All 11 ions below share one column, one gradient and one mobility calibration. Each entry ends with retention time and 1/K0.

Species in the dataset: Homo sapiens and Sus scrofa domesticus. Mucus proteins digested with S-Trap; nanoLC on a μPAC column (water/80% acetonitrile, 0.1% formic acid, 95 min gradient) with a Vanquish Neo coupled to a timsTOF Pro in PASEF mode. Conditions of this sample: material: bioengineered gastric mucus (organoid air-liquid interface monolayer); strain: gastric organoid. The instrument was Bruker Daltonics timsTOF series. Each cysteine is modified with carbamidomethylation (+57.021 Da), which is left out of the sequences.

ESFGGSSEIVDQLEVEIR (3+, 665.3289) RT 57.4 min; 1/K0 = 0.847
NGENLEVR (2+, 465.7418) RT 12.4 min; 1/K0 = 0.773
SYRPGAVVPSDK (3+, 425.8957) RT 16.5 min; 1/K0 = 0.693
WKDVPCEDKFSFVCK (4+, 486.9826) RT 36.0 min; 1/K0 = 0.795
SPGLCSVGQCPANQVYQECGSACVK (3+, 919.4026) RT 33.2 min; 1/K0 = 0.949
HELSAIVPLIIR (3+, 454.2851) RT 47.5 min; 1/K0 = 0.780
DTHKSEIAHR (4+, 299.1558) RT 1.8 min; 1/K0 = 0.641
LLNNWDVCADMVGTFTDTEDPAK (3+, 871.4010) RT 58.3 min; 1/K0 = 0.934
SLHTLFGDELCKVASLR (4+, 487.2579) RT 66.1 min; 1/K0 = 0.796
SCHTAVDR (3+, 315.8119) RT 1.8 min; 1/K0 = 0.693
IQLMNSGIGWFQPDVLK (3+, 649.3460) RT 65.6 min; 1/K0 = 0.860